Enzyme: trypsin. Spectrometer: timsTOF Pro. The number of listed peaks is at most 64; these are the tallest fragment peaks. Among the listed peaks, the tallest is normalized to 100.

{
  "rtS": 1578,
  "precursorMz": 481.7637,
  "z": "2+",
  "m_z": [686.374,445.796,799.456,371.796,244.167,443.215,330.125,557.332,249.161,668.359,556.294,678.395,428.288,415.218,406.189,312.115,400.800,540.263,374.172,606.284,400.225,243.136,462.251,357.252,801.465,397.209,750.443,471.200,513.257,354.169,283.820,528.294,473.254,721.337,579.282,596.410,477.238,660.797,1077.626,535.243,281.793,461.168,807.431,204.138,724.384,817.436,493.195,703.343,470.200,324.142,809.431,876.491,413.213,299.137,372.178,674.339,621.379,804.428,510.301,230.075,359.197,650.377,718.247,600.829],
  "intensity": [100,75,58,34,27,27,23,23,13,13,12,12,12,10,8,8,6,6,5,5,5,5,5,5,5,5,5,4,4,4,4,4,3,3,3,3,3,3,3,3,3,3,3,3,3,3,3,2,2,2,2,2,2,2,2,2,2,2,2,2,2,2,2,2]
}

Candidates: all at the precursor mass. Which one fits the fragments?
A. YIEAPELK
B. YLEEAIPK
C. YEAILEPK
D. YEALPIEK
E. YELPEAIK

YLEEAIPK, listed as B. Matched ions (b and y): 6 for A, 8 for B, 4 for C, 3 for D and 4 for E.

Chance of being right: 99%
Identified fragments:
  243.136 int LE
  244.167 y2
  249.161 a2
  354.169 int LEE-H2O
  357.252 y3
  372.178 int LEE
  428.288 y4
  443.215 int LEEA
  473.254 precursor-NH3++
  535.243 b4
  557.332 y5
  606.284 b5
  668.359 y6-H2O
  686.374 y6
  799.456 y7